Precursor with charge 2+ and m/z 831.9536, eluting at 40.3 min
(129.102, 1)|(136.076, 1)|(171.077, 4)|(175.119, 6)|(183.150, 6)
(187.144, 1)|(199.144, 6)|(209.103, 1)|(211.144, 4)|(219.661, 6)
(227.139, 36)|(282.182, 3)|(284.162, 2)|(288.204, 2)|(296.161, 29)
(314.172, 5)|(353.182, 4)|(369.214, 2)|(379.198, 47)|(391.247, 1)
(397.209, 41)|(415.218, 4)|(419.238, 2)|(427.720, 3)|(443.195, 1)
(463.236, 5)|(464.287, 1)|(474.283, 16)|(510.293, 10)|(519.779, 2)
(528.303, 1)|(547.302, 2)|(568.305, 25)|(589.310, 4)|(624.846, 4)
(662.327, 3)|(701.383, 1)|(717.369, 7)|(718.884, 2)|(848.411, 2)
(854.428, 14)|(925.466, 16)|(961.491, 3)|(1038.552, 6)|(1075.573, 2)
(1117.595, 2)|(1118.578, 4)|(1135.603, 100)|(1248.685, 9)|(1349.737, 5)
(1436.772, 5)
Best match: [+27.9949]-QQAVLLKHQERER
Confidence in the match: 0.40
Other contenders: none in contention
Explained peaks: 175.119 [y1], 427.720 [y6^2+], 568.305 [b5], 589.310 [y4], 717.369 [y5], 854.428 [y6]

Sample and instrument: Digestion of the proteins employed trypsin. Tandem mass spectra were obtained on Q Exactive HF by means of HCD fragmentation.